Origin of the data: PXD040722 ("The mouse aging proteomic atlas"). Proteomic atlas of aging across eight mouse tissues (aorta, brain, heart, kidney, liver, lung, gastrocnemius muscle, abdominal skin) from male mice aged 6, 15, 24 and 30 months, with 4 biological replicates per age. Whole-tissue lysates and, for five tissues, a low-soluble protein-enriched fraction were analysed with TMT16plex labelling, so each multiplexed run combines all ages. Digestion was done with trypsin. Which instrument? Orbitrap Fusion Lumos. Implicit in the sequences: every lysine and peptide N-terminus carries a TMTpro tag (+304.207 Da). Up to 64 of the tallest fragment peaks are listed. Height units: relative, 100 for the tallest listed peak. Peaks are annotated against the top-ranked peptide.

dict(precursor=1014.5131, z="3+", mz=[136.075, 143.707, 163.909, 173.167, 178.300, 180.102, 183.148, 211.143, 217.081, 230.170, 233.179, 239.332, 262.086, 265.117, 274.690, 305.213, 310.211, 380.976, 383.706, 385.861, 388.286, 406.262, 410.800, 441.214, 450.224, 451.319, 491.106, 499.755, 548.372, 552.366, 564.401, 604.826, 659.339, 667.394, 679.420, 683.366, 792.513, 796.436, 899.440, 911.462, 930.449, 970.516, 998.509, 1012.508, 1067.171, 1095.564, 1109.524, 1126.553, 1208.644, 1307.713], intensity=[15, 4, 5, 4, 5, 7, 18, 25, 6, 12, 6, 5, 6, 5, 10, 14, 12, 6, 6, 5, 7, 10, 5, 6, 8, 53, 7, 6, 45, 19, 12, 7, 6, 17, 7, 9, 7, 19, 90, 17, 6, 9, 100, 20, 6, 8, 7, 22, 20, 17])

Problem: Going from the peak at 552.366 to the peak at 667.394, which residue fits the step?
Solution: The residue mass of aspartate (D) is 115.027, which matches the gap of 115.028.

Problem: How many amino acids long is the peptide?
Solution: The peptide is 21 residues long.

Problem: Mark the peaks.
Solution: y1 +K = 451.32, y2 +T = 552.37, y3 +D = 667.39, y4 +E = 796.44, y5 +D = 911.46, y6 +T = 1012.51, y7 +N = 1126.55, b1 +T = 406.26, b3 +YN = 683.37, b5 +TD = 899.44, b6 +V = 998.51, b7 +P = 1095.56, b8 +L = 1208.64, b9 +V = 1307.71, y7-NH3 = 1109.52, a6 = 970.52, int. PL-CO = 183.15, int. PL = 211.14, int. TD = 217.08, int. M[Oxidation]N = 262.09, int. VPL = 310.21, imm(Y) = 136.08, whole tag = 305.21

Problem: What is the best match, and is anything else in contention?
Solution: TYNTDVPLVLM[Oxidation]NSFNTDEDTK
Confidence: 99%

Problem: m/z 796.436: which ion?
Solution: The ion observed at m/z 796.436 is y4. It represents the last 4 residues (EDTK), charge 1+.

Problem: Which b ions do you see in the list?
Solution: b1, b3, b5, b6, b7, b8 and b9.

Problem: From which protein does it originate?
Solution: UTP--glucose-1-phosphate uridylyltransferase (Ugp2, Q91ZJ5), residues 152 to 172.